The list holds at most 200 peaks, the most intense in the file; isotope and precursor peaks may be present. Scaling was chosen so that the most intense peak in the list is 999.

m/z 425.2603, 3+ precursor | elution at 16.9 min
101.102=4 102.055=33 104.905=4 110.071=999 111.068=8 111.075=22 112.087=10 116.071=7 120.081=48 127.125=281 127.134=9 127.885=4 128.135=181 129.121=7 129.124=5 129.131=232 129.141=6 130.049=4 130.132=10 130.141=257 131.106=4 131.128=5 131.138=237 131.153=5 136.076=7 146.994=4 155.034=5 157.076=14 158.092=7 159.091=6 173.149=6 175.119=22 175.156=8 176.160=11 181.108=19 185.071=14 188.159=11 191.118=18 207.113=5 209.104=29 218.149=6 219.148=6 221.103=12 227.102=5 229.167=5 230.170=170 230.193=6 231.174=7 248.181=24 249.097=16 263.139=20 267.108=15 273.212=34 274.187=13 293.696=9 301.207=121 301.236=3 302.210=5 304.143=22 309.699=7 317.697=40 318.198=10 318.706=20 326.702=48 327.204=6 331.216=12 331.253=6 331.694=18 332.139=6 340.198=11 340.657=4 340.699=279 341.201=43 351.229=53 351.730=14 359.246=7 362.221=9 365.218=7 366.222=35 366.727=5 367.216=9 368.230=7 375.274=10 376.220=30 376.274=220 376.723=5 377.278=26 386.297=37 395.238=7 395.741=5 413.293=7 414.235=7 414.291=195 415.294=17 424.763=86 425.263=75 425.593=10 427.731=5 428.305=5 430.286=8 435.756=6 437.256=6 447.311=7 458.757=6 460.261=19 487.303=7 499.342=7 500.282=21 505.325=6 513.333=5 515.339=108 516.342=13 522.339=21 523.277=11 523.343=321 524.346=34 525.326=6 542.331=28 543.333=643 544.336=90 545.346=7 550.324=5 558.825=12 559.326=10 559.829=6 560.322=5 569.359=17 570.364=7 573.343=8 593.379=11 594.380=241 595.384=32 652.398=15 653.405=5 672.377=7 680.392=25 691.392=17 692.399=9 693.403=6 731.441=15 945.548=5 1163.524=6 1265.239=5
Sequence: (+229.16)-ALEHAFK(+229.16)
Probability correct: 99%
Precursor error: -0.4 ppm; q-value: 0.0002; Protein match: Dynein heavy chain, cytosolic (DYNC1H1, F1NKL4); Location: 2442-2448; Protein's organism: Gallus gallus; Residues whose order the peaks leave open: none
What each peak is: 102.055 = E immonium, 110.071 = H immonium, 111.075 = H immonium iso1, 120.081 = F immonium, 127.125 = reporter, 127.134 = reporter, 128.135 = reporter, 129.124 = reporter, 129.131 = reporter, 129.141 = reporter, 130.132 = reporter, 130.141 = reporter, 131.138 = reporter, 181.108 = internal HA-CO, 209.104 = internal HA, 230.170 = cleaved tag, 231.174 = cleaved tag iso1, 249.097 = internal EH-H2O, 267.108 = internal EH, 273.212 = a1, 301.207 = b1, 302.210 = b1 iso1, 331.694 = b4-H2O 2+, 340.699 = b4 2+, 341.201 = b4 2+ iso1, 359.246 = y1-NH3, 366.222 = y4 2+, 366.727 = y4 2+ iso1, 367.216 = b5-H2O 2+, 376.220 = b5 2+, 376.274 = y1, 376.723 = b5 2+ iso1, 377.278 = y1 iso1, 386.297 = a2, 414.291 = b2, 415.294 = b2 iso1, 425.263 = precursor 3+, 515.339 = a3, 516.342 = a3 iso1, 523.343 = y2, 524.346 = y2 iso1, 525.326 = b3-H2O, 543.333 = b3, 544.336 = b3 iso1, 594.380 = y3, 595.384 = y3 iso1, 652.398 = a4, 653.405 = a4 iso1, 680.392 = b4, 731.441 = y4

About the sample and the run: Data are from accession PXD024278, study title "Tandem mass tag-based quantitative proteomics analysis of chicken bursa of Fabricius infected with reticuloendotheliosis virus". The sample is from Gallus gallus. Peptides were generated by digestion with trypsin. Data were collected with HCD fragmentation on Q Exactive Plus.